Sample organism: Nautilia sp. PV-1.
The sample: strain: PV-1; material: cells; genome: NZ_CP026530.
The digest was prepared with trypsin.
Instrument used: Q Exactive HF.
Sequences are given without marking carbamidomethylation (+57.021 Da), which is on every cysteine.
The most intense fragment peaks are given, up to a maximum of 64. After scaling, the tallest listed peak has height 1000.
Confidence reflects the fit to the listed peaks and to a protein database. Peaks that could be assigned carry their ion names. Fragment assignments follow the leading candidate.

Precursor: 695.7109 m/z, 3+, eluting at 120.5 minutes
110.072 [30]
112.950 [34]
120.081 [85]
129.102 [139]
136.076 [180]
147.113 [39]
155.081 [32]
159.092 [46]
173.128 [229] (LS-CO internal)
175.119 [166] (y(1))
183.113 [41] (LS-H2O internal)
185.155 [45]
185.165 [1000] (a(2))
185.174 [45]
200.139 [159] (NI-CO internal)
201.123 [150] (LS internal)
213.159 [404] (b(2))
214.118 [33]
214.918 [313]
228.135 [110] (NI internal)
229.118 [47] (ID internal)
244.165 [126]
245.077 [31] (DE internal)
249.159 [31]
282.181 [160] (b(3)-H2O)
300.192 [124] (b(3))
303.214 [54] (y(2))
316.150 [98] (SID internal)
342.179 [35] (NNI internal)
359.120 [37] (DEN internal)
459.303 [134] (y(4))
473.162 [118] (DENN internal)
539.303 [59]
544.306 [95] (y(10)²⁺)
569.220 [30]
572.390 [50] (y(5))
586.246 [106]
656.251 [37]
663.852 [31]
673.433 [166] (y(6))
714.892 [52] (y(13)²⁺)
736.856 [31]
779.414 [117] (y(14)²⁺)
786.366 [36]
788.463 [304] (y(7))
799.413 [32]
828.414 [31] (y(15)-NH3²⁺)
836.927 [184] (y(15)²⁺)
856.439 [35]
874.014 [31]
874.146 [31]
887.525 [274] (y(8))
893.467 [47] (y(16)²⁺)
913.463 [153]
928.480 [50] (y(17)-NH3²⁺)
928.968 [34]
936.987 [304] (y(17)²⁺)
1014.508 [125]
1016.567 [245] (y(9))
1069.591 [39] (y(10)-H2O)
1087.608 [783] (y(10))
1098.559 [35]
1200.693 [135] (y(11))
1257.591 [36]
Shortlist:
#1 VLSIDENNIAEVDTLGVKR: 99%
Mods: none; From protein: Hydrogenase assembly chaperone HypC/HupF (hypC, B9L933); Precursor neutral mass: 2084.111 Da